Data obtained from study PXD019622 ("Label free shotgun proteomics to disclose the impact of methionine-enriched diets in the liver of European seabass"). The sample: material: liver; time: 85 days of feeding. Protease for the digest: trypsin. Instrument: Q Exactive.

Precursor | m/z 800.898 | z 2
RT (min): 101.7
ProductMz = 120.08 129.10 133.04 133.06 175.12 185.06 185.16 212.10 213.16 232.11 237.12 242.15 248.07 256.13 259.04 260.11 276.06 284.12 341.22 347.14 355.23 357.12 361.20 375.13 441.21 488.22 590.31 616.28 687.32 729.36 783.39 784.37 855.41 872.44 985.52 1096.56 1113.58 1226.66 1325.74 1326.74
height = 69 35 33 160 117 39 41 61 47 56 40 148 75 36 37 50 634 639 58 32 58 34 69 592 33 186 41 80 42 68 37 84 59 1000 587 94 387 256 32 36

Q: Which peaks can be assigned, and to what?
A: y1 +R (175.12); y2 +W (361.20); y4 +TQ (590.31); y7 +APN (872.44); y8 +L (985.52); y9 +Q (1113.58); y10 +L (1226.66); y11 +V (1325.74); b2 +DC[+57.0215] (276.06); b3 +V (375.13); b4 +L (488.22); b5 +Q (616.28); b6 +L (729.36); y5-NH3 (687.32); y6-NH3 (784.37); y7-NH3 (855.41); y9-NH3 (1096.56); b3-H2O (357.12); a2 (248.07); a3 (347.14); internal-VL-CO (185.16); internal-PN (212.10); internal-VL (213.16); internal-C[+57.0215]V-CO (232.11); internal-LQ (242.15); internal-C[+57.0215]V (260.11); internal-VLQ (341.22); internal-LQL (355.23); internal-PNTQ (441.21); immonium C(cam) (133.04); y11 isotope (1326.74)

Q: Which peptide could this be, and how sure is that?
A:
1) DC[+57.0215]VLQLAPNTQWR [firm, 99%]

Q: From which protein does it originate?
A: Chitinase domain-containing protein 1 (chid1, A0A8C4EY49), residues 275 to 287.

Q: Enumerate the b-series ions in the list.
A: b2, b3, b4, b5 and b6.